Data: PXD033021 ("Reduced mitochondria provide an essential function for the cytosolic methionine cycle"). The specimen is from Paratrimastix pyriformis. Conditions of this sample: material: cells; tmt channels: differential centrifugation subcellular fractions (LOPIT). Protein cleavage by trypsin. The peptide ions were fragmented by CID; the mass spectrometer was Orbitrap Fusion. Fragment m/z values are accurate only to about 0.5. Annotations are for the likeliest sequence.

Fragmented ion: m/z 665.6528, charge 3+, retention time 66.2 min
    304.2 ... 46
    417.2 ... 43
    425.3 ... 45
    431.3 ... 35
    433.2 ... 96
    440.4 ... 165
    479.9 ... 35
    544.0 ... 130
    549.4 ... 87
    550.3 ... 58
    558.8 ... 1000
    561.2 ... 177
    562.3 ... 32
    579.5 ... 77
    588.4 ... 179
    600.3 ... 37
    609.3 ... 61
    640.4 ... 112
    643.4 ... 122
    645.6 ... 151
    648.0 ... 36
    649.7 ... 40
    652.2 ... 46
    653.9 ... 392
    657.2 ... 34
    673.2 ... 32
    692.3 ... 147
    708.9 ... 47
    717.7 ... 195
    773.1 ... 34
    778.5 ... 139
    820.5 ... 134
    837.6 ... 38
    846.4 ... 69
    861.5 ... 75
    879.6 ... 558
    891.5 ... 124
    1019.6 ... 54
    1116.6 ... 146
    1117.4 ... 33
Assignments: y2 +ER at 304.2 | y3 +E at 433.2 | y4 +Q at 561.2 | y5 +M at 692.3 | y6 +Q at 820.5 | y7 +A at 891.5 | y8 +Q at 1019.6 | y9 +P at 1116.6 | y9++ at 558.8 | y10++ +T at 609.3 | b3 +[+229.1629]-GYV at 549.4 | b5 +DN at 778.5 | b6 +T at 879.6 | b6++ at 440.4 | b9++ +PQA at 588.4 | b6-H2O at 861.5 | b7-H2O++ at 479.9 | b8-H2O++ at 544.0 | b9-H2O++ at 579.5 | b10-H2O++ at 643.4 | b11-H2O++ at 708.9 | b12-H2O++ at 773.1 | b13-H2O++ at 837.6 | y4 isotope at 562.3 | y9 isotope at 1117.4
Shortlist:
- [+229.1629]-GYVDNTPQAQMQEER | firm, 99%
PTMs: a TMT 6/10/11-plex tag on the N-terminus | Chemical formula: C80[13C]4H132N23[15N]O30S | Calculated monoisotopic mass: 1993.9366 Da | Explained intensity: 74% | Bond coverage: 10 of 14 | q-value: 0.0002 | Protein's organism: Paratrimastix pyriformis | Order not shown by the fragments: G1-V3, D4-N5, E14-R15